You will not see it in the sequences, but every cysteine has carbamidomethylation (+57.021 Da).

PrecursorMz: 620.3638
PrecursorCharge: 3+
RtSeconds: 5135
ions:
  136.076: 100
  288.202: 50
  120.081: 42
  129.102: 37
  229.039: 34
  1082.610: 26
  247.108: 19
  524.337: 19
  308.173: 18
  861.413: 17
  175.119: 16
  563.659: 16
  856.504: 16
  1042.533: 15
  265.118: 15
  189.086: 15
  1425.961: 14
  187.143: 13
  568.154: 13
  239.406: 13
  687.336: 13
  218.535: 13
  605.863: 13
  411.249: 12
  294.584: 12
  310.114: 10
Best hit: VAHLDIKPENLLIDLR - 90%
Modifications: none
Chemical formula: C84H143N23O24
Calculated monoisotopic mass: 1858.0676 Da
Bonds covered: 6 of 15
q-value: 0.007
Organism: Homo sapiens
Assigned peaks: y1 at 175.119, y2 at 288.202, y9 at 1082.610, y10(2+) at 605.863, y14(3+) at 563.659, b3 at 308.173, b8-H2O at 856.504

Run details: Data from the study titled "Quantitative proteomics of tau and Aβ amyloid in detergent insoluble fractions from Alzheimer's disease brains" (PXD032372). Sample origin: Homo sapiens. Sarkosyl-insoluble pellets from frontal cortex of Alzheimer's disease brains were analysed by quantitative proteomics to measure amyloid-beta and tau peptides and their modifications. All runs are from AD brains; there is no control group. Sample details: material: frontal cortex; clinical group: Alzheimer's disease. Peptides were generated by digestion with trypsin. Mass spectrometer: Orbitrap Eclipse. Fragmentation method: HCD.